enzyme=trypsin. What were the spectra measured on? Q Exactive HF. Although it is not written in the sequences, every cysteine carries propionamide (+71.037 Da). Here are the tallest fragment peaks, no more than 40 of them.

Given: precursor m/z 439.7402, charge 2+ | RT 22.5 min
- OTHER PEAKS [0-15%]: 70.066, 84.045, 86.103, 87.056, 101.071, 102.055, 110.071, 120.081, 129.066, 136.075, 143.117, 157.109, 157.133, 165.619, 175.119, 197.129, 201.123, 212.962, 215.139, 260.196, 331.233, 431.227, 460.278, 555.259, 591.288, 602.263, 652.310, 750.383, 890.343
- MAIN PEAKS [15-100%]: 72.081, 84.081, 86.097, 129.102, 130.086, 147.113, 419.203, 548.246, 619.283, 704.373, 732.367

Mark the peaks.
| m/z | ion |
|---|---|
| 86.097 | immonium L/I |
| 147.113 | y1 |
| 129.102 | y1-H2O |
| 619.283 | b5 |
| 130.086 | y1-NH3 |
| 84.081 | immonium K-NH3 |
| 732.367 | b6 |
| 548.246 | b4 |
| 704.373 | a6 |
| 419.203 | b3 |
| 260.196 | y2 |
| 120.081 | immonium F |
| 102.055 | immonium E |
| 331.233 | y3 |
| 84.045 | immonium E-H2O |
| 591.288 | a5 |
| 460.278 | y4 |
| 431.227 | p-NH3²⁺ |

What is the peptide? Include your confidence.
1) RFDEALK: 0.99

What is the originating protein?
ATP-dependent 6-phosphofructokinase, muscle type (PFKM, Q0IIG5), residues 365 to 371.

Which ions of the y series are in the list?
y1, y2, y3 and y4.

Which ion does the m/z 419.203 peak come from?
The identity of the m/z 419.203 peak is b3: the first 3 residues (RFD), charge 1+.